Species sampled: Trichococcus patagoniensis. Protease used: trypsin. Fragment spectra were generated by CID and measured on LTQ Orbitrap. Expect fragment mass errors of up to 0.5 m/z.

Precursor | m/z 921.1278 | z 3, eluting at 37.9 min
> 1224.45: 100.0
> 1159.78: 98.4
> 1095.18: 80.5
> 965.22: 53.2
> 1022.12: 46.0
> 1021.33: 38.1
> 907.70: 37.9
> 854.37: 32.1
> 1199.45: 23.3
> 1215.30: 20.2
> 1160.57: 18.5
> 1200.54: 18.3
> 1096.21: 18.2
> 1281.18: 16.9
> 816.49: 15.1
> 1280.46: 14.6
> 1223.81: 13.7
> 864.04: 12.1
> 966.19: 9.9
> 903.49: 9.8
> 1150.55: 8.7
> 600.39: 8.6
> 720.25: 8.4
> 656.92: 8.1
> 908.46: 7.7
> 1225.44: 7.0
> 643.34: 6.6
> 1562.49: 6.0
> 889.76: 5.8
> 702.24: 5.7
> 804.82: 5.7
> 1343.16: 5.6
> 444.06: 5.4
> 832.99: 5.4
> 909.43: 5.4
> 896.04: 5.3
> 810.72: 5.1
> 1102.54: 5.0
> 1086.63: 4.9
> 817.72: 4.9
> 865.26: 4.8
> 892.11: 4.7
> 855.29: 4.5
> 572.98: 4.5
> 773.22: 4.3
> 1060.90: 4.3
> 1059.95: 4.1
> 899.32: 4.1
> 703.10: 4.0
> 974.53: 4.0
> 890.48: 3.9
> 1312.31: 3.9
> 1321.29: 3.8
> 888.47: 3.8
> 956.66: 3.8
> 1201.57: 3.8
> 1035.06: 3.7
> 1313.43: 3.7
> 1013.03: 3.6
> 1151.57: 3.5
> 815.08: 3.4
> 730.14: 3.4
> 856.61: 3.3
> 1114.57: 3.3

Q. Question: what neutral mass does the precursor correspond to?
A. A neutral mass of 2760.362 Da follows from (m/z − 1.00728) × 3.

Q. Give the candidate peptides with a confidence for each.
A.
* SNLEEFIDSGSAAKLPSKEDYYGLK: 0.99

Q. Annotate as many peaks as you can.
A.
y5	643.34
y9	1102.54
y10	1199.45
y10(2+)	600.39
y11(2+)	656.92
y16(2+)	864.04
y17(2+)	907.70
y18(2+)	965.22
y19(2+)	1021.33
y20(2+)	1095.18
y21(2+)	1159.78
y22(2+)	1224.45
y23(2+)	1280.46
y23(3+)	854.37
b6	720.25
b20(2+)	1059.95
y21-18(2+)	1150.55
y22-18(2+)	1215.30
b6-18	702.24
y22(3+) or b7-17	816.49
y10 isotope	1200.54